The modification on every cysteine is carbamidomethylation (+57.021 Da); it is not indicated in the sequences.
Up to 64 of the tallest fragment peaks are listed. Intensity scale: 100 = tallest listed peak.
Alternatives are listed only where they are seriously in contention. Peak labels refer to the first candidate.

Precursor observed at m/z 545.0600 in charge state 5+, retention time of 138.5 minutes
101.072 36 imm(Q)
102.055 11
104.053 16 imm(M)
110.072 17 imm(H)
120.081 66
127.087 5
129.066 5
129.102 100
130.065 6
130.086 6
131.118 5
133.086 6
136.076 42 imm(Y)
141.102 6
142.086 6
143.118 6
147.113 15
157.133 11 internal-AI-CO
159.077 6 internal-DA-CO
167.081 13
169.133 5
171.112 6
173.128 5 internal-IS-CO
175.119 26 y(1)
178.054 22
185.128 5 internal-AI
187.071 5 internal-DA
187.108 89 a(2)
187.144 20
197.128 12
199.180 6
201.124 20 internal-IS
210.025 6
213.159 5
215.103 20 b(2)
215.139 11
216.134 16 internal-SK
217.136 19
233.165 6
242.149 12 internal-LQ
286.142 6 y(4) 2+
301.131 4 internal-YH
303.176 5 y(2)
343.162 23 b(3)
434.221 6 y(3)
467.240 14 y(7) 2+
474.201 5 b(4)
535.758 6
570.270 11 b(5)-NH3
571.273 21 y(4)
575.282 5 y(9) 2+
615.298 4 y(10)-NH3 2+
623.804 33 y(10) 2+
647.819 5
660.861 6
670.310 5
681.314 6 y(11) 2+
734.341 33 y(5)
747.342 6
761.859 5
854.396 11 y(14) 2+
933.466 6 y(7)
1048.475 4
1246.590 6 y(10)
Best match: DVQMLQDAISKMDPTDAKYHMQR, probability 99%
Mods: none; Elemental formula: C114H185N33O38S3; Theoretical neutral mass: 2720.2720 Da; Intensity explained: 56%; Bond coverage: 13 of 22; Source protein: Hsp90 co-chaperone Cdc37 (CDC37, Q16543); Location: 313-335; Protein's organism: Homo sapiens

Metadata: The biological material was derived from Homo sapiens. Sample conditions: material: peripheral blood mononuclear cells; treatment: untreated control; extract: cytoplasmic proteins; method: LC-MS/MS, Q Exactive. Peptides were generated by digestion with trypsin. MS2 fragmentation method: HCD.